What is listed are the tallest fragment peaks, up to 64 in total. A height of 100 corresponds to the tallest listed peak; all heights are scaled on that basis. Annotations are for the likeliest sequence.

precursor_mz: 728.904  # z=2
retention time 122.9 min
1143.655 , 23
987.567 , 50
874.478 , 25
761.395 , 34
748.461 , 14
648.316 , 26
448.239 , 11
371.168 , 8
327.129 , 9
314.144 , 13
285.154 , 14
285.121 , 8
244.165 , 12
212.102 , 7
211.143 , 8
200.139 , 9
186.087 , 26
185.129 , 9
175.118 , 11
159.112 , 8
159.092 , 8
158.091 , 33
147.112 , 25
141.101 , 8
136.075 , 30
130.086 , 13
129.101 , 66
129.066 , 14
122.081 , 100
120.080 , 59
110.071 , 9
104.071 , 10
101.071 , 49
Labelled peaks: [(147.112, "y1 +K"), (448.239, "y4 +TEA"), (648.316, "y6 +AE"), (761.395, "y7 +I"), (874.478, "y8 +L"), (987.567, "y9 +I"), (1143.655, "y11 +GV"), (186.087, "b2 +NA"), (314.144, "b3 +Q"), (371.168, "b4 +G"), (129.101, "y1-H2O"), (130.086, "y1-NH3"), (200.139, "y2-H2O"), (158.091, "a2"), (285.154, "int QGV"), (101.071, "immonium Q")]
Possible identities:
#1 NAQGVILIAETEAK: 99%
Formula: C63H109N17O22
Theoretical neutral mass: 1455.7933 Da
Share of listed intensity explained: 57%
Precursor neutral mass: 1455.793 Da

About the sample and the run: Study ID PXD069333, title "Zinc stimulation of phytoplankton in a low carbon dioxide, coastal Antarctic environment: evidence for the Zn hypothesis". Sample details: organism: marine phytoplankton community (marine metagenome); material: seawater particulate biomass on GFF filter; setting: coastal Antarctic surface ocean, shipboard incubation. For digestion, trypsin was used. For these measurements the instrument was Orbitrap Fusion.